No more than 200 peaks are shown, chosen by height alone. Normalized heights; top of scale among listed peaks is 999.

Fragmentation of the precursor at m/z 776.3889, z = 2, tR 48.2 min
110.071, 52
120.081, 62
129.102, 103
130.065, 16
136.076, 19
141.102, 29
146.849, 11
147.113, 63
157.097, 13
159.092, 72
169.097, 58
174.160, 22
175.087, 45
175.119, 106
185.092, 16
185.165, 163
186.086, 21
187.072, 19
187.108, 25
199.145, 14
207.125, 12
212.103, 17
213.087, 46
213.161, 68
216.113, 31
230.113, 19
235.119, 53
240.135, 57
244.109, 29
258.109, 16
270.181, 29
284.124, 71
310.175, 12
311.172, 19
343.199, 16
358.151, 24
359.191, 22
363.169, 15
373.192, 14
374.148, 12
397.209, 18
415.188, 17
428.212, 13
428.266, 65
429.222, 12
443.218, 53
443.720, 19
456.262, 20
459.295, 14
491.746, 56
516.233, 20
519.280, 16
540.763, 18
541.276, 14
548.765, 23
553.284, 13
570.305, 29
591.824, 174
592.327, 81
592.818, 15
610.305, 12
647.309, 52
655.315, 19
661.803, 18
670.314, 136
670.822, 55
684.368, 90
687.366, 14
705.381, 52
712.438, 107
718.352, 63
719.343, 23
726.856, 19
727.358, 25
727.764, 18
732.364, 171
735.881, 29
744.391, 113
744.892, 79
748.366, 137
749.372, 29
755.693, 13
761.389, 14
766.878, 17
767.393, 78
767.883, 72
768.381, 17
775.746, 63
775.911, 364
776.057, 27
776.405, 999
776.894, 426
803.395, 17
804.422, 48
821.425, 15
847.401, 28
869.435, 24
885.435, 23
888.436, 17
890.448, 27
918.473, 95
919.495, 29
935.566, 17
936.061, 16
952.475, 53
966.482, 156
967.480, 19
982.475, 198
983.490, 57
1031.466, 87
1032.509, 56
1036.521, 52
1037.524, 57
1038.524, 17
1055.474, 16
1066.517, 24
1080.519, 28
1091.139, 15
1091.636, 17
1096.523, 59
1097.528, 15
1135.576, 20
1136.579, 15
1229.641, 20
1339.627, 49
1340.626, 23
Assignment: VIGWNPHPEM[Oxidation]LSR (0.99)
PTMs: oxidation on M10; Error: -2.0 ppm; Cleavages seen: 8 of 12; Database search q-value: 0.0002
Explained peaks:
175.119: y1 +R
748.366: y6
885.435: y7 +H
443.218: y7(2+)
982.475: y8 +P
491.746: y8(2+)
1096.523: y9 +N
548.765: y9(2+)
1339.627: y11 +GW
670.314: y11(2+)
726.856: y12(2+) +I
213.161: b2 +VI
270.181: b3 +G
456.262: b4 +W
570.305: b5 +N
804.422: b7 +PH
684.368: y6-CH4SO
821.425: y7-CH4SO
661.803: y11-NH3(2+)
718.352: y12-NH3(2+)
553.284: b5-NH3
185.165: a2
428.266: a4
744.391: precursor-CH4SO(2+)
767.393: precursor-H2O(2+)
767.883: precursor-NH3(2+)
358.151: internal-GWN
110.071: imm(H)
159.092: imm(W)
443.720: y7(2+) isotope
670.822: y11(2+) isotope
727.358: y12(2+) isotope
744.892: precursor-CH4SO(2+) isotope
749.372: y6 isotope
768.381: precursor-NH3(2+) isotope
1097.528: y9 isotope
1340.626: y11 isotope

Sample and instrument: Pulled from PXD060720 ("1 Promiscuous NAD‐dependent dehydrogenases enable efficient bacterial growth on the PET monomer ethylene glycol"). Species sampled: Paracoccus denitrificans SD1. Sample conditions: material: cells. The proteins underwent trypsin digestion. Fragment spectra were generated by HCD and measured on Orbitrap Exploris 480.